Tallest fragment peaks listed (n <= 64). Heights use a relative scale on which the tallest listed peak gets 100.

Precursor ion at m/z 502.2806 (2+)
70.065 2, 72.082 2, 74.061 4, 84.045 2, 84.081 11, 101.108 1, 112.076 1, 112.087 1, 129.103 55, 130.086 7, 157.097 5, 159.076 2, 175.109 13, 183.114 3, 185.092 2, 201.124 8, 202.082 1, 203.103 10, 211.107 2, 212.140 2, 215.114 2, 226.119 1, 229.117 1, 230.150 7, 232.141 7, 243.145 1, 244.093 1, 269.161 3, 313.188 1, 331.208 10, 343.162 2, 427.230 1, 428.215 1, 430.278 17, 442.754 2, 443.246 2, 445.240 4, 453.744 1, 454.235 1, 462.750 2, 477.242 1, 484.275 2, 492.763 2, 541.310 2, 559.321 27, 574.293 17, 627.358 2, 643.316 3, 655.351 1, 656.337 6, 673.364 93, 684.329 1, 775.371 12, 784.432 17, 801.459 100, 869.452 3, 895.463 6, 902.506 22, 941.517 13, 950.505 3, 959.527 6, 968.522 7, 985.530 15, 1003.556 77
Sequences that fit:
- TTKNEVVGR (confident, 99%)
Modifications: none
Elemental formula: C41H74N14O15
Calculated monoisotopic mass: 1002.5458 Da
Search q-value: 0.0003
Neutral mass: 1002.547 Da
Assigned peaks: y(7) at 801.46 | parent at 1003.56 | internal VG-CO at 129.10 | y(5) at 559.32 | y(8) at 902.51 | y(4) at 430.28 | y(7)-NH3 at 784.43 | a(2) at 175.11 | imm(K-NH3) at 84.08 | y(3) at 331.21 | b(2) at 203.10 | internal TK at 230.15 | y(2) at 232.14 | internal VG at 157.10 | b(4) at 445.24 | a(1) at 74.06 | y(8)-NH3²⁺ at 443.25 | internal TK-H2O at 212.14 | imm(V) at 72.08 | y(5)-H2O at 541.31 | y(8)-H2O²⁺ at 442.75 | imm(E-H2O) at 84.05 | b(2)-H2O at 185.09 | y(2)-NH3 at 215.11 | b(3)-H2O at 313.19 | b(4)-NH3 at 428.22 | internal NE at 244.09 | b(4)-H2O at 427.23 | imm(R-NH3) at 112.09 | internal KN at 243.15 | imm(K) at 101.11
Looks chimeric with: EVGGSPSNTR/2 at m/z 502.25, with b(2) at 229.12 | b(4) at 343.16 | y(4) at 477.24 | y(5) at 574.29 | y(8) at 775.37

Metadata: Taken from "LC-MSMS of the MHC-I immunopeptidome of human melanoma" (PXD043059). The sample comes from Homo sapiens. Sample conditions: extract: MHC class I immunoprecipitated peptides. The experiment did not involve protease digestion of the sample. MS/MS acquired on orbitrap.